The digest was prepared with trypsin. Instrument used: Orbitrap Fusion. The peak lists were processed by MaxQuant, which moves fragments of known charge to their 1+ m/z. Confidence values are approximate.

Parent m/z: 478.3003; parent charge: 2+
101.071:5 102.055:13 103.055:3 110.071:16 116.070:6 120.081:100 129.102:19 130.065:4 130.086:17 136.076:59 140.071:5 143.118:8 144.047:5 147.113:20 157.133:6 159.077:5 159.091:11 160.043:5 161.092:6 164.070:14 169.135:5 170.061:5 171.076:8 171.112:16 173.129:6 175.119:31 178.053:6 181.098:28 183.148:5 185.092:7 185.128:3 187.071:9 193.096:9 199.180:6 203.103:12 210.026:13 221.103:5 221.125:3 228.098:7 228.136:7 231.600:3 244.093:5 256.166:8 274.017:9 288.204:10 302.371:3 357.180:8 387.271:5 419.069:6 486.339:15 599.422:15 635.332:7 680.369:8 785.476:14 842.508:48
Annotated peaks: 102.055 = Imm-E, 143.118 = a2, 171.112 = b2, 175.119 = y1, 228.136 = b3, 244.093 = GGE internal, 288.204 = y2, 357.180 = b4, 387.271 = y3, 486.339 = y4, 599.422 = y5, 785.476 = y7, 842.508 = y8
Candidates, best first:
1. LGGEIVVLR | high
Mods: none
Monoisotopic mass: 954.5862 Da
Bond coverage: 8 of 8
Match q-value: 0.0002
Precursor neutral mass: 954.586 Da
Residues the ladder does not order: none